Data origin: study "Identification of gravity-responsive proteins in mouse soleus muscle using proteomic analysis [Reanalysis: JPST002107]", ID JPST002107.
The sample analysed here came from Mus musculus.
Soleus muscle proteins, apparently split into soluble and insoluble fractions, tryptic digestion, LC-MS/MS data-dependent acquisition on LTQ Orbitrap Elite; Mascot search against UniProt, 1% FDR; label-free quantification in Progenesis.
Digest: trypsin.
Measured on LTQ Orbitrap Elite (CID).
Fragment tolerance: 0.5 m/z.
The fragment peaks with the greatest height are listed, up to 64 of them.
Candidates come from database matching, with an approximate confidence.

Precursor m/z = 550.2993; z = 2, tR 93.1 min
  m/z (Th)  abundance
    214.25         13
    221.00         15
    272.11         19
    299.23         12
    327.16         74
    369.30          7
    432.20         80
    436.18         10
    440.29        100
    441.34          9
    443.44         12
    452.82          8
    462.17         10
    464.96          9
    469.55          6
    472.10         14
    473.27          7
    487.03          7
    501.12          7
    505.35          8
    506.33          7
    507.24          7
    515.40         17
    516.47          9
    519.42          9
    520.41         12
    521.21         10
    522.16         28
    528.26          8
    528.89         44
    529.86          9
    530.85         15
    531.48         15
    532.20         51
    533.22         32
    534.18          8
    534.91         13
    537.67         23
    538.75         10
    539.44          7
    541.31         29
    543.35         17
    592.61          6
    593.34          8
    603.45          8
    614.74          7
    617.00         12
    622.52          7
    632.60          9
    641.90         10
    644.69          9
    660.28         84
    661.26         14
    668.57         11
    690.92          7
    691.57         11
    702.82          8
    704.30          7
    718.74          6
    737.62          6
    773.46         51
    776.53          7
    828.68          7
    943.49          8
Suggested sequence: (carb)-LGLLLDC(cam)PR
Est. probability: 0.90
Molecular formula: C47H82N14O14S
Calculated monoisotopic mass: 1098.5856 Da
Mass error: -1.4 ppm
Intensity explained: 44%
Cleavages seen: 6 of 8
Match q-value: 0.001
Protein's organism: Mus musculus
Precursor neutral mass: 1098.584 Da
Order not shown by the fragments: L5-D6, P8-R9
What each peak is:
b2	214.25
y2	272.11
a3	299.23
b3	327.16
y3	432.20
b4	440.29
b4 iso1	441.34
precursor-H2O²⁺	541.31
y5	660.28
y5 iso1	661.26
y6	773.46
y8	943.49